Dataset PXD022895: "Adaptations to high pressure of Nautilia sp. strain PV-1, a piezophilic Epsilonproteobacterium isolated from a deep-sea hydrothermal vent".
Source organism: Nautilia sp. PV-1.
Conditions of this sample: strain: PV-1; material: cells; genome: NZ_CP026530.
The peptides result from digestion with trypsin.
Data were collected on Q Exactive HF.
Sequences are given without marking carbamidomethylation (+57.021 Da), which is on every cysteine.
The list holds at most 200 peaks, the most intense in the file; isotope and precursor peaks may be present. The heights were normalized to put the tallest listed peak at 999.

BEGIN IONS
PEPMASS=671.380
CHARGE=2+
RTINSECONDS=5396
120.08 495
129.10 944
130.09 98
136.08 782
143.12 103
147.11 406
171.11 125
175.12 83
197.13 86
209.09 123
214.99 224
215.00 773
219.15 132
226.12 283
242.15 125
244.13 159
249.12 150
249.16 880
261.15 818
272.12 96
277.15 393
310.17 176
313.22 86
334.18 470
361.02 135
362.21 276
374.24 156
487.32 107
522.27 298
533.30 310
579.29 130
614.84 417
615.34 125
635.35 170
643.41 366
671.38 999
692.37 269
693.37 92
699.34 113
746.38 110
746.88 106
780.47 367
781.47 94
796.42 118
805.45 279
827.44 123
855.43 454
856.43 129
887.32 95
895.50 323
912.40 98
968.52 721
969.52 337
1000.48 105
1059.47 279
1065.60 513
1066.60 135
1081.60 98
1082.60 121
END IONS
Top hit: LYGIDHGVLINK
Certainty: 0.99
Chemical formula: C62H100N16O17
Monoisotopic mass: 1340.7452 Da
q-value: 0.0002
Measured neutral mass: 1340.745 Da
Ions assigned: 129.10 y1-H2O; 130.09 y1-NH3; 136.08 immonium Y; 143.12 int. GI-CO; 147.11 y1; 171.11 int. GI; 244.13 y2-NH3; 249.16 a2; 261.15 y2; 277.15 b2; 334.18 b3; 374.24 y3; 487.32 y4; 533.30 y10^2+; 614.84 y11^2+; 615.34 y11^2+ M+1; 643.41 y6; 671.38 parent^2+; 699.34 b6; 780.47 y7; 781.47 y7 M+1; 827.44 a8; 855.43 b8; 856.43 b8 M+1; 895.50 y8; 968.52 b9; 969.52 b9 M+1; 1065.60 y10; 1066.60 y10 M+1; 1081.60 b10; 1082.60 b10 M+1